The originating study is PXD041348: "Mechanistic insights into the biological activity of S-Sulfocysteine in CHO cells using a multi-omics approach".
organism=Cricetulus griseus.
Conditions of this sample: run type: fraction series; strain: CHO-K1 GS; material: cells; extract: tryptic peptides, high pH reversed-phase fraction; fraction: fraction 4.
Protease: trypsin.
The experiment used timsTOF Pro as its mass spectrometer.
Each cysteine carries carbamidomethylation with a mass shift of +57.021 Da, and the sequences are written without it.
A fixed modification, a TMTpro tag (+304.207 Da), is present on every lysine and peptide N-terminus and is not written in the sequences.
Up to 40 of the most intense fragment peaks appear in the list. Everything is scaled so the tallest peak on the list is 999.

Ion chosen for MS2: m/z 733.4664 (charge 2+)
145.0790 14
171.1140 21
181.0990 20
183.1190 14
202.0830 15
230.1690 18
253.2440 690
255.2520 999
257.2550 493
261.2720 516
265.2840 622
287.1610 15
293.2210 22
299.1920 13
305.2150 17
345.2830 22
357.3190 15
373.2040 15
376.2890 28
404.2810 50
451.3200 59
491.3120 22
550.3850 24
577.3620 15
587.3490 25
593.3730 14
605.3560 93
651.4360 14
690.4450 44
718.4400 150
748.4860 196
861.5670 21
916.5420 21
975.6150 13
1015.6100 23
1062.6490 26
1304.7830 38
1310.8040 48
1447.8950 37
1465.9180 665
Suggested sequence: VSNLPTVK
ID confidence: 99%
Modified residues: only the fixed ones
Chemical formula: C54[13C]14H118N12[15N]4O18
Backbone bonds with an ion: 7 of 7
Measured neutral mass: 1464.918 Da
Fragment assignments:
  305.2150 whole tag
  376.2890 a1+
  404.2810 b1+
  451.3200 y1+
  491.3120 b2+
  550.3850 y2+
  577.3620 a3+
  587.3490 b3-H2O+
  605.3560 b3+
  651.4360 y3+
  690.4450 a4+
  718.4400 b4+
  748.4860 y4+
  861.5670 y5+
  916.5420 b6+
  975.6150 y6+
  1015.6100 b7+
  1062.6490 y7+
  1465.9180 parent+